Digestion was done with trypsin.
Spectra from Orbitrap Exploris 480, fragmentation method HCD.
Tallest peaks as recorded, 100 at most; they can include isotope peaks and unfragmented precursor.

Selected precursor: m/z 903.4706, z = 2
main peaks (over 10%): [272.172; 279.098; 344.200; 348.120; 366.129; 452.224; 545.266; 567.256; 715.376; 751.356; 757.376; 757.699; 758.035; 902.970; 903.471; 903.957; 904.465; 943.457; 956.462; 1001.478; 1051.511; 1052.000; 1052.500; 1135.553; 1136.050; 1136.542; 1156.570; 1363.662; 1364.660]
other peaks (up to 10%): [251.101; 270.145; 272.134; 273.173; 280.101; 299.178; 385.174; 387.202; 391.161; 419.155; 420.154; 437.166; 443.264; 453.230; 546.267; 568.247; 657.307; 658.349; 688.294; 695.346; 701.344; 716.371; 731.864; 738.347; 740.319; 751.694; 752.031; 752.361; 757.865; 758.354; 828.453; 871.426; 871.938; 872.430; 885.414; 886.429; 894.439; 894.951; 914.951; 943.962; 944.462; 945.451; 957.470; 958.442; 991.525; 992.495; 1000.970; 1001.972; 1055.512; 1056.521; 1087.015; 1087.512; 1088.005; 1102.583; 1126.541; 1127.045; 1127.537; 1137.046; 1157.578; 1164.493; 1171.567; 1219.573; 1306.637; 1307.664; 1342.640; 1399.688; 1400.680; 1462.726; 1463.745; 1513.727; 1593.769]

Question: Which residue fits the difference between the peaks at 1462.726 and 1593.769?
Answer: The peaks are 131.043 apart, matching methionine (M) with residue mass 131.040.

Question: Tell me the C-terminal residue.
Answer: Arginine, symbol R.

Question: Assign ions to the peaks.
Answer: y2 = 272.17 | y3 = 387.20 | y5 = 545.27 | y6 = 658.35 | y7 = 715.38 | y8 = 828.45 | y9 = 991.53 | y12 = 1306.64 | y13 = 1363.66 | y14 = 1462.73 | y14++ = 731.86 | y15 = 1593.77 | b3 = 344.20 | b4 = 443.26 | y2 iso1 = 273.17 | y5 iso1 = 546.27 | y13 iso1 = 1364.66

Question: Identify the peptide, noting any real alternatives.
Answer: VIMVGSNNYLGLSADPR
Confidence: 90%
Other candidates: none